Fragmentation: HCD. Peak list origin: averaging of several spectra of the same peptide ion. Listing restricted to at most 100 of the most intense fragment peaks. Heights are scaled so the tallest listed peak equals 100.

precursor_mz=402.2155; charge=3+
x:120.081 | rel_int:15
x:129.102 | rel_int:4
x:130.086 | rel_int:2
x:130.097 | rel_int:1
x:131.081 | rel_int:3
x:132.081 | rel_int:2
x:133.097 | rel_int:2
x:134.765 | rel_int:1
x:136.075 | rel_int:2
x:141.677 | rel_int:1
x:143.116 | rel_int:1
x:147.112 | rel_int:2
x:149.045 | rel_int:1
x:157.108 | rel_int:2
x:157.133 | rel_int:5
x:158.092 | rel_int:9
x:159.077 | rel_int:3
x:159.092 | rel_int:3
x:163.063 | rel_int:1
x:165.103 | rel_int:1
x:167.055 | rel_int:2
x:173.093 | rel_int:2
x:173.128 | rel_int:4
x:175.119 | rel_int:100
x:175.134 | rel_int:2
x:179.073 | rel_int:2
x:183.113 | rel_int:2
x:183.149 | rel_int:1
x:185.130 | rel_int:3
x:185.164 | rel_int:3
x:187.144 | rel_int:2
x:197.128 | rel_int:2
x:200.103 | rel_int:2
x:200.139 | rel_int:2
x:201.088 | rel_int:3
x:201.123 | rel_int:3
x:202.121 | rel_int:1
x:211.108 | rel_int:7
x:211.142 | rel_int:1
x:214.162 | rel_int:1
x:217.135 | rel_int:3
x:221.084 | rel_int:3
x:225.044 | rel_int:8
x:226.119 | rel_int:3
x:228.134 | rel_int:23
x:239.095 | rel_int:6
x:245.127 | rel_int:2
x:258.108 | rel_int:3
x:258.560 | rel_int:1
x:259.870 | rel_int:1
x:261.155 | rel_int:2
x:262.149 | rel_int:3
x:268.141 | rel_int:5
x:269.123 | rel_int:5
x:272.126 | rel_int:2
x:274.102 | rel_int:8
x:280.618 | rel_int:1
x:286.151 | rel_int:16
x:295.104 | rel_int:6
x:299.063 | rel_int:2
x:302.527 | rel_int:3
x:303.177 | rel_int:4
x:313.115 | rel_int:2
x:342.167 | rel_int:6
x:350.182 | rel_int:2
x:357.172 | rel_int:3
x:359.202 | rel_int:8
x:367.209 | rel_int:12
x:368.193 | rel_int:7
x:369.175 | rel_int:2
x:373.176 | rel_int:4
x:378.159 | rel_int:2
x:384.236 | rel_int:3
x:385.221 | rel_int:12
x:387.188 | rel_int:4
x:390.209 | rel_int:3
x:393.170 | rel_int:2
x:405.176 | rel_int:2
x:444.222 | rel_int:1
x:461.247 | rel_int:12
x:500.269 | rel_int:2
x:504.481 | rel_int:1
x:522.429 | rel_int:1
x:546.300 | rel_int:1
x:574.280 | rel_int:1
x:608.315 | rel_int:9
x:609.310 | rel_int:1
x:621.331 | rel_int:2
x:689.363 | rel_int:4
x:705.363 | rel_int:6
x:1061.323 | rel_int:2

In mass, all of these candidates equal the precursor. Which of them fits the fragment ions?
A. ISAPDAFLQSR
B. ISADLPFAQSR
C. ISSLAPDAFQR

Final answer: B, ISADLPFAQSR.

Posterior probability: 0.99
Peak assignments: {"immonium F": 120.081, "int SA-CO": 131.081, "y1-H2O": 157.108, "y1-NH3": 158.092, "int SA": 159.077, "y1-NH3+i": 159.092, "a2": 173.128, "y1": 175.119, "b2-H2O": 183.113, "int LP-CO": 183.149, "int AQ": 200.103, "b2": 201.123, "int LP": 211.142, "y2-NH3": 245.127, "y2": 262.149, "int SAD": 274.102, "b4-H2O": 369.175, "y3-NH3": 373.176, "b4": 387.188, "y3": 390.209, "y4-NH3": 444.222, "y4": 461.247, "b5": 500.269, "y5": 608.315, "y5+i": 609.310, "y6": 705.363}